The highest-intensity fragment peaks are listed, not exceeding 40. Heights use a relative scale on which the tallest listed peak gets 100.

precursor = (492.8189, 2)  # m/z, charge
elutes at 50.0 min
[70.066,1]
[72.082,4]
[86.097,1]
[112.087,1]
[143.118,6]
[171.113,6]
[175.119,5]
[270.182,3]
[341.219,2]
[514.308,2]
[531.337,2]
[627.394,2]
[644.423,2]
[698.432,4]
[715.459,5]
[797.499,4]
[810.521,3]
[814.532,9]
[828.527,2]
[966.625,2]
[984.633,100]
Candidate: AVVALSLRR
Match confidence: firm
Modifications: none; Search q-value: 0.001; From protein: Succinate dehydrogenase [ubiquinone] iron-sulfur subunit, mitochondrial (SDHB, P21912); Position in protein: 3-11; Organism: Homo sapiens; Observed mass: 983.623 Da
Interpreted peaks:
72.082: imm. V
86.097: imm. L/I
112.087: imm. R-NH3
143.118: a2
171.113: b2
175.119: y1
270.182: b3
341.219: b4
514.308: y4-NH3
531.337: y4
627.394: y5-NH3
644.423: y5
698.432: y6-NH3
715.459: y6
797.499: y7-NH3
810.521: b8
814.532: y7
984.633: precursor

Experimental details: Species of origin: Homo sapiens. Protease: none. Data acquired on orbitrap.